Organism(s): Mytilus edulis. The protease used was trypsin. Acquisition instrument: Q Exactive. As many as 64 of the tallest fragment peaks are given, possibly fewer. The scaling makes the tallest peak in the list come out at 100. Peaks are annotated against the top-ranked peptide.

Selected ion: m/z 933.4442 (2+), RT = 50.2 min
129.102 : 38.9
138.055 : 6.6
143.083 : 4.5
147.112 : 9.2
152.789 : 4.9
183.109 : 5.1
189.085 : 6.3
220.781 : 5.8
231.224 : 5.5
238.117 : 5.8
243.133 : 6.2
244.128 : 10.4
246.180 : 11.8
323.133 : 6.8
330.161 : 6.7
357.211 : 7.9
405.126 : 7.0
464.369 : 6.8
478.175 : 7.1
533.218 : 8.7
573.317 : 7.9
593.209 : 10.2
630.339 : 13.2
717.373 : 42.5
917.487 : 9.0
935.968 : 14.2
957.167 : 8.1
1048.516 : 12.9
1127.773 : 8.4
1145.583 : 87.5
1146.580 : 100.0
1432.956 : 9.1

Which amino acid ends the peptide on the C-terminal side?
Residue: lysine (K).

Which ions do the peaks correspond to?
147.11: y1 +K
246.18: y2 +V
573.32: y5 +PTE
630.34: y6 +G
717.37: y7 +S
917.49: y9 +SI
1048.52: y10 +M
1145.58: y11 +P
189.09: b2 +ST
478.18: b5 +SSD
593.21: b6 +D
129.10: y1-H2O
357.21: y3-H2O
244.13: internal-DK
330.16: internal-TEV
1146.58: y11 M+1

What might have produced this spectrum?
STSSDDKPMSISGPTEVK (confidence 99%)

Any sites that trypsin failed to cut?
No missed sites.